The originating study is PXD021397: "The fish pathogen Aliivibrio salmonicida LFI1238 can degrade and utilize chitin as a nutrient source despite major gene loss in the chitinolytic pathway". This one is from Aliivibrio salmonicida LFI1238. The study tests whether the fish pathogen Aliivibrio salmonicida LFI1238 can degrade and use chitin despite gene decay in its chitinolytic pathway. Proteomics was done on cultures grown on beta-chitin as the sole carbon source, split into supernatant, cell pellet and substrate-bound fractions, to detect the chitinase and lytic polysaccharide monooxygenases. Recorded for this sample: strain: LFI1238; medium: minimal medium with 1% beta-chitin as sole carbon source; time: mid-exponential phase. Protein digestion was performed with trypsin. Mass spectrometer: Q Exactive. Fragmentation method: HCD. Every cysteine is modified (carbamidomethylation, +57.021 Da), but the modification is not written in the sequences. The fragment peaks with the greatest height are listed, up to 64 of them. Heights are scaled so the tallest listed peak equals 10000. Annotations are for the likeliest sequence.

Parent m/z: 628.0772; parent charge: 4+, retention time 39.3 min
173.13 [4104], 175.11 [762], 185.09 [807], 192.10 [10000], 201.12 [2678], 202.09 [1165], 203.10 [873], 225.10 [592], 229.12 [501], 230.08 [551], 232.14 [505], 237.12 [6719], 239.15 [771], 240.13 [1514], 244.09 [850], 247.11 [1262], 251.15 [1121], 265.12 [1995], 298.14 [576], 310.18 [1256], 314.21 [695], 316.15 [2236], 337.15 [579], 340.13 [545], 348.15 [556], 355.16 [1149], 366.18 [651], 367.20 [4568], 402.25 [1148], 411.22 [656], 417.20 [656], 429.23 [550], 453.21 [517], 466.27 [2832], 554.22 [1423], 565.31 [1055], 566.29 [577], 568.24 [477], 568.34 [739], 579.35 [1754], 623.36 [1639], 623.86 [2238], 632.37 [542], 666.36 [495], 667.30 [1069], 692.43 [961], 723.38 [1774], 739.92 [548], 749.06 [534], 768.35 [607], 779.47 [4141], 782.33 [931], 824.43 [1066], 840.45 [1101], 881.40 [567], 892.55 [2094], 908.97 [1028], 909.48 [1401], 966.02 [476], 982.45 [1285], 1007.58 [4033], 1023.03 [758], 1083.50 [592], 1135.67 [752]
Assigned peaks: 310.18 [y2], 367.20 [y3], 466.27 [y4], 579.35 [y5], 692.43 [y6], 779.47 [y7], 892.55 [y8], 1007.58 [y9], 1135.67 [y10], 568.34 [y10++], 632.37 [y11++], 840.45 [y15++], 908.97 [y16++], 1023.03 [y18++], 749.06 [y20+++], 265.12 [b2], 623.36 [y11-H2O++], 623.86 [y11-NH3++], 247.11 [b2-H2O], 348.15 [b3-H2O], 237.12 [a2], 173.13 [internal TV-CO], 175.11 [internal TT-CO], 185.09 [internal TT-H2O], 201.12 [internal TV], 203.10 [internal TT], 225.10 [internal HS], 229.12 [internal DL], 244.09 [internal DQ], 251.15 [internal LH], 298.14 [internal TVD-H2O], 314.21 [internal ISL], 316.15 [internal TVD], 340.13 [internal HSD], 366.18 [internal DLH], 417.20 [internal TTVD], 429.23 [internal TVDL], 453.21 [internal DLHS], 909.48 [y16++ isotope]
Interpretation: YTTVDLHSDVDQKDISLLVGYK, probability 0.99
PTMs: none; Elemental formula: C112H177N27O38; Theoretical neutral mass: 2508.2748 Da; Precursor mass error: +2.0 ppm; Share of listed intensity explained: 67%; Bond coverage: 14 of 21; Source protein: Outer membrane protein (VSAL_I1475, B6EL61); Protein positions: 185-206; Order not fixed by the main ion series: Y1-T2, T3-V4, D5-L6, S8-D11, Y21-K22